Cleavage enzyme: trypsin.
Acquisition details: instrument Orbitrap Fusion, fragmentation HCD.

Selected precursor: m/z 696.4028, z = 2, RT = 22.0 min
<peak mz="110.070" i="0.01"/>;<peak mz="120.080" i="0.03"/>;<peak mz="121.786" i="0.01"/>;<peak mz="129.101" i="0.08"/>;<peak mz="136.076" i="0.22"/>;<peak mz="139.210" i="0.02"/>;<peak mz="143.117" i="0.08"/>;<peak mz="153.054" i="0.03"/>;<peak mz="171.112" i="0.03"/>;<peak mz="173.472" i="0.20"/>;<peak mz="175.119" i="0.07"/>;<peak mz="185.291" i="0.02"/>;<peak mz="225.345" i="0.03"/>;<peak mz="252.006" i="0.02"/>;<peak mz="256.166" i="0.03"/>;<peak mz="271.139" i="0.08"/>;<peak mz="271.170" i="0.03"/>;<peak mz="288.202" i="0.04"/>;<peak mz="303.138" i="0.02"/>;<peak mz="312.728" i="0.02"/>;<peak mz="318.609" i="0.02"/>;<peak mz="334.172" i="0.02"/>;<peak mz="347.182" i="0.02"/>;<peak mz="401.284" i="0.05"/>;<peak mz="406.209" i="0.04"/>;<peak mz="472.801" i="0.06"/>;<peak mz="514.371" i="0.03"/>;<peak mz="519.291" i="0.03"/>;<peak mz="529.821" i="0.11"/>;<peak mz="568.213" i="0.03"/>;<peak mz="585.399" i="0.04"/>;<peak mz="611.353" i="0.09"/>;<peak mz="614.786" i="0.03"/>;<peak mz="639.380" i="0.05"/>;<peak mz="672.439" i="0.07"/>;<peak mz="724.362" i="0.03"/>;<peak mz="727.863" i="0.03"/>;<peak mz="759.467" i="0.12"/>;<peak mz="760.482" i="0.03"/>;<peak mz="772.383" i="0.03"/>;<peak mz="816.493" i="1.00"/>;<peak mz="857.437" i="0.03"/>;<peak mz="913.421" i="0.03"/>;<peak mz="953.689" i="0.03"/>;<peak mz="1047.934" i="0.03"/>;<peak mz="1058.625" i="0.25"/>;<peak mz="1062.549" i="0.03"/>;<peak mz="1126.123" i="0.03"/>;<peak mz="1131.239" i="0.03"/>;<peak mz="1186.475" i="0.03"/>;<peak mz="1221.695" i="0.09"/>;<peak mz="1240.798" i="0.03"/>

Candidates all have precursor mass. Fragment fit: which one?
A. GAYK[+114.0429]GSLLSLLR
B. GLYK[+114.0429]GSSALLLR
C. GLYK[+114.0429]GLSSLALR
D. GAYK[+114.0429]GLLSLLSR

Option B: GLYK[+114.0429]GSSALLLR.

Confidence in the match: high, 99%
Peak assignments: 816.493 is y8; 1058.625 is y9; 136.076 is immonium Y; 759.467 is y7; 529.821 is y9++; 1221.695 is y10; 611.353 is y10++; 143.117 is a2; 175.119 is y1; 672.439 is y6; 401.284 is y3; 406.209 is int. YK[+114.0429]; 585.399 is y5; 288.202 is y2; 514.371 is y4; 171.112 is b2; 519.291 is int. LYK[+114.0429]; 334.172 is b3